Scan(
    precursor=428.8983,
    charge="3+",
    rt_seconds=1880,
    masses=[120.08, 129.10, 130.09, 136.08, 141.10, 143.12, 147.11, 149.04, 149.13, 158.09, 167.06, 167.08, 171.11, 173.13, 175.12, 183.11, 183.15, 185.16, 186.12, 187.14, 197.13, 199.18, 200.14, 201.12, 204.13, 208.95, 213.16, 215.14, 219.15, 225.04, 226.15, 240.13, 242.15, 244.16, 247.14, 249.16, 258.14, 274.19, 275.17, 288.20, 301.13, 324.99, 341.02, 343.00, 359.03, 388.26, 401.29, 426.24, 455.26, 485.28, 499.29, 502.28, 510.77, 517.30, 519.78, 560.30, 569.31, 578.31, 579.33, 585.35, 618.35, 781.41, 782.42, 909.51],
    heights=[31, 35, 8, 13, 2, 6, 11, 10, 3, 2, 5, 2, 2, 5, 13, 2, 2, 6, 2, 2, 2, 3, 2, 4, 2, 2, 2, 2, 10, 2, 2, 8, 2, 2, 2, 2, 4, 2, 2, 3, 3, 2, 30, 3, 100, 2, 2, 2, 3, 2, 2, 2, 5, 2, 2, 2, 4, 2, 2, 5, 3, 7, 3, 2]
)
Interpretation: FVEKYTELQK (99%)
Modifications: none
Molecular formula: C60H93N13O18
Mass error: -2.4 ppm
Bonds covered: 9 of 9
Protein: Small ribosomal subunit protein mS23 (MRPS23, Q9Y3D9)
Protein positions: 99-108
Species: Homo sapiens
Ions assigned: 120.08 imm(F); 129.10 y1-H2O; 130.09 y1-NH3; 136.08 imm(Y); 147.11 y1; 219.15 a2; 247.14 b2; 258.14 y2-NH3; 275.17 y2; 388.26 y3; 455.26 y7++; 499.29 y4-H2O; 510.77 y8-H2O++; 517.30 y4; 519.78 y8++; 560.30 y9-H2O++; 569.31 y9++; 618.35 y5; 781.41 y6; 909.51 y7

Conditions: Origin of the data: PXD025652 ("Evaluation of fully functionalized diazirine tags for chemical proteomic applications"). This one is from Homo sapiens. Digestion of the proteins employed trypsin. Spectra from Orbitrap Fusion Lumos, fragmentation method HCD.